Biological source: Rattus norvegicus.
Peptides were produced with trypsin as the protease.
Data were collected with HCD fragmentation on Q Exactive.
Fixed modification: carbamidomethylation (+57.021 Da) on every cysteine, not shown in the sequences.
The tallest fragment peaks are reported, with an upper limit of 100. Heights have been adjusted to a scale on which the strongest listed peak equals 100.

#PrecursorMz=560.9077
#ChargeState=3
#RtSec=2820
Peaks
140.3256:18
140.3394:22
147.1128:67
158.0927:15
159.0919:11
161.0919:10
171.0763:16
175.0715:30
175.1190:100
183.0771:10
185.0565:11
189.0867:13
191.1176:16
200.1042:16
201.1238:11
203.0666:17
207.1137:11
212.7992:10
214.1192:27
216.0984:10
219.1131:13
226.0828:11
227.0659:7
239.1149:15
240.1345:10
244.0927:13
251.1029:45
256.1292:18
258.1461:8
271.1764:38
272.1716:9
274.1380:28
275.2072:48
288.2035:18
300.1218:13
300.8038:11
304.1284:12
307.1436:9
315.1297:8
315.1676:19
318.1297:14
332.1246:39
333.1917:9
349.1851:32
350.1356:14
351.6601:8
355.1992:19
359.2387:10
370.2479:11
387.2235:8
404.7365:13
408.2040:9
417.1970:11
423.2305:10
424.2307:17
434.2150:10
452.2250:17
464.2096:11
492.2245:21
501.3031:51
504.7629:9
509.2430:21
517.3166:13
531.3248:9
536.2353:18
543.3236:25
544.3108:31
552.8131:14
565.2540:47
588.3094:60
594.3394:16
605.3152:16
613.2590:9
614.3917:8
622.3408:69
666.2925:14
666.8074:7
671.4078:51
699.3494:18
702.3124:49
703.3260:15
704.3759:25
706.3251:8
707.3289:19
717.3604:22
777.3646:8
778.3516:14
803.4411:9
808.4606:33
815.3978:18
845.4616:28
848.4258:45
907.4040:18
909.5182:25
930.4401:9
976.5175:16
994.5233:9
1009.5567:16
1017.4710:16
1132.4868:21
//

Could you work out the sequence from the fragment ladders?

Precursor record: m/z 560.9077 | charge 3+ | neutral mass 1679.701 Da.

From the C-terminus, the y series, with water plus one proton (19.018) as its origin:
y1 175.1190: +156.1012 = R
y3 349.1851: +174.0661 = tentatively S + S
y4 464.2096: +115.0245 = D
y5 565.2540: +101.0444 = T
y6 702.3124: +137.0584 = H
y7 815.3978: +113.0854 = L/I
y8 930.4401: +115.0423 = D
y9 1017.4710: +87.0309 = S
y10 1132.4868: +115.0158 = D
Last y ion to MH+: 548.22 = residues left unassigned

b-ion series, N-terminus onward, starting at 1.007 (a proton):
b2 203.0666: +202.0593 = possibly A + M, or D + S (order not shown)
b3 350.1356: +147.0690 = F

The complement of y 1132.4868 lies 199.09 from b 350.1356: possibly A + Q (order not shown)

These steps get as far as [gap 202.0593]F[gap 199.09]DSDLHTD[gap 174.0661]R, leaving the gaps open. Each L may be isoleucine.

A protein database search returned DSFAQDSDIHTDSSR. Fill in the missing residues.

Gap 202.0593 -> DS (202.059)
Gap 199.09 -> AQ (199.096)
Gap 174.0661 -> SS (174.064)
The whole peptide comes to 1679.702 Da, against 1679.701 measured.

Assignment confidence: confident
Interpreted peaks: 158.0927 -> y1-NH3; 175.0715 -> a2; 175.1190 -> y1; 185.0565 -> b2-H2O; 203.0666 -> b2; 315.1297 -> AQD internal; 332.1246 -> b3-H2O; 349.1851 -> y3; 350.1356 -> b3; 351.6601 -> y6²⁺; 408.2040 -> y7²⁺; 464.2096 -> y4; 509.2430 -> y9²⁺; 565.2540 -> y5; 666.2925 -> y12²⁺; 702.3124 -> y6; 815.3978 -> y7; 930.4401 -> y8; 1017.4710 -> y9; 1132.4868 -> y10
Probable second peptide in the scan: TSEVVIGQCK (2+), giving 147.1128 -> y1; 189.0867 -> b2; 307.1436 -> y2; 318.1297 -> b3; 417.1970 -> b4; 492.2245 -> y4; 704.3759 -> y6; 803.4411 -> y7